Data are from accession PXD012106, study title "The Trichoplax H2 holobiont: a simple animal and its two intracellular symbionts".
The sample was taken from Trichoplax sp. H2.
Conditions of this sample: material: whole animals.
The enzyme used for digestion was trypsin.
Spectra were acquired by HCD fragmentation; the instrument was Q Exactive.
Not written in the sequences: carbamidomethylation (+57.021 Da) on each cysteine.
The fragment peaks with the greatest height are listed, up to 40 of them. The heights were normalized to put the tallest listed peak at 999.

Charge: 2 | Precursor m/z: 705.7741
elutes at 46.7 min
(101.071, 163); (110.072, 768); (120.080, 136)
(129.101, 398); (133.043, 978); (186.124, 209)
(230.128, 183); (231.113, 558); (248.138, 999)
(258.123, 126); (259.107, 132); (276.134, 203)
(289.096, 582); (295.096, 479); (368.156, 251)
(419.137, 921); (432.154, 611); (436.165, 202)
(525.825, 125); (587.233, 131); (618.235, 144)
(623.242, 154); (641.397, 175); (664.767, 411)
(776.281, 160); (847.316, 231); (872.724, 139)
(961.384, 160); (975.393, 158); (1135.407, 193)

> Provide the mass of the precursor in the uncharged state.
1409.534 Da, the result of (m/z minus 1.00728) times 2.

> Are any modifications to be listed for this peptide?
Yes. Modification entry: oxidation on M10.

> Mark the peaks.
295.096 y2+ +M(+15.99)E, 432.154 y3+ +H, 776.281 y6+ +NTE, 847.316 y7+ +A, 975.393 y8+ +Q, 1135.407 y9+ +C, 276.134 b2+ +QF, 436.165 b3+ +C, 368.156 y3-CH4SO+, 258.123 b2-H2O+, 259.107 b2-NH3+, 419.137 b3-NH3+, 618.235 b5-NH3+, 961.384 b8-H2O+, 623.242 b10-H2O++, 101.071 a1+, 248.138 a2+, 289.096 int(CQ), 110.072 imm H, 120.080 imm F, 133.043 imm C(cam)

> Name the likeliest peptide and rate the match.
QFCQANTEHM(+15.99)E
Assignment confidence: 99%

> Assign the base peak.
The m/z 248.138 peak is a2+, meaning the first 2 residues (QF), charge 1+, minus CO.

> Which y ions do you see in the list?
y2, y3, y6, y7, y8 and y9.